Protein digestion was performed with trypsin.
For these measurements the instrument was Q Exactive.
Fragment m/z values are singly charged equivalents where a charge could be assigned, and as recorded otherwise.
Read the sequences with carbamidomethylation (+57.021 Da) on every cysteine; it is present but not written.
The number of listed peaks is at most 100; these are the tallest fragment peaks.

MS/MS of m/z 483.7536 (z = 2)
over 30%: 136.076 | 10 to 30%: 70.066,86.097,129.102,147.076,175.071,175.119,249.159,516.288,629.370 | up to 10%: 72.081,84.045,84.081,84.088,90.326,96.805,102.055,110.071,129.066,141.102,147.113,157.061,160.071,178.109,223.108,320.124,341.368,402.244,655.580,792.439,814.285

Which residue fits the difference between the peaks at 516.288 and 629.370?
Spacing 113.082 -> leucine or isoleucine (L/I), residue mass 113.084.

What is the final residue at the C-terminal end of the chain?
Arginine, R.

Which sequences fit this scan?
SSYLNVQR (0.99)

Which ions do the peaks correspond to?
[(72.081, "immonium V"), (84.045, "immonium Q-NH3"), (86.097, "immonium L/I"), (136.076, "immonium Y"), (147.076, "a2"), (157.061, "b2-H2O"), (175.071, "b2"), (175.119, "y1"), (320.124, "b3-H2O"), (402.244, "y3"), (516.288, "y4"), (629.370, "y5"), (792.439, "y6")]

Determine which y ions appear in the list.
y1, y3, y4, y5 and y6.

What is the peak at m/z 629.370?
The peak at m/z 629.370 comes from y5, that is, the last 5 residues (LNVQR), charge 1+.

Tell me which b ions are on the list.
b2.

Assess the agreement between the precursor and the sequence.
Compared with the calculated m/z (483.7538), the error amounts to -0.4 ppm.